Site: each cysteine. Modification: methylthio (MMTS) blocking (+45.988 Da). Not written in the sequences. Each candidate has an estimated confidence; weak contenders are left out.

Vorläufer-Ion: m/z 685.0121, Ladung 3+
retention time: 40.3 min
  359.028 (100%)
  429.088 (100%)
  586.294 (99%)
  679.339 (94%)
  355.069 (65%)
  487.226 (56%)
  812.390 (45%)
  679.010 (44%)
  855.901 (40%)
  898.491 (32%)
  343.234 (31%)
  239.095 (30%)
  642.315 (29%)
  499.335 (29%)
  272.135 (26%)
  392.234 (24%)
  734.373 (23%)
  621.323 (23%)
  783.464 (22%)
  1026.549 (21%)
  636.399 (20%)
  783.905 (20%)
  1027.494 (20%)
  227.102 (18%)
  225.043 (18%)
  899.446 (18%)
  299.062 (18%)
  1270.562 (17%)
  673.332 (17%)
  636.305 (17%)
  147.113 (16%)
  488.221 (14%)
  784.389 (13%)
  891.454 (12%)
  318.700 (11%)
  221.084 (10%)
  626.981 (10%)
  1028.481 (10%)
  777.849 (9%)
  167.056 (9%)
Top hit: RNTDVPESQQN[+0.9840]FHRPVK
Assignment confidence: 0.98
Precursor error: +0.4 ppm; Bonds covered: 10 of 16; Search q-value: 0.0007; Protein match: PHD finger protein 3 (PHF3, Q92576); Protein positions: 530-546; Organism: Homo sapiens; Neutral mass: 2052.014 Da; Stretches of unproven order: R1-D4, P6-E7, S8-Q9, P15-V16
Ion assignments: 147.113 y(1), 227.102 PE internal, 318.700 y(5)++, 343.234 y(3), 392.234 y(6)++, 487.226 b(4), 499.335 y(4), 586.294 b(5), 621.323 y(10)++, 636.399 y(5), 679.010 p-H2O+++, 679.339 p-NH3+++, 734.373 y(12)++, 777.849 b(13)++, 783.464 y(6), 783.905 y(13)++, 784.389 a(7), 812.390 b(7), 855.901 b(14)++, 898.491 y(7), 1026.549 y(8), 1270.562 b(11)

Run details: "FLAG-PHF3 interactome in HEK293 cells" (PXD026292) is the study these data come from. Species sampled: Homo sapiens. Sample details: strain: HEK293T; material: cells (anti-FLAG immunoprecipitate); time: 48 h after transfection. enzyme=trypsin. Fragment spectra were generated by HCD and measured on Q Exactive.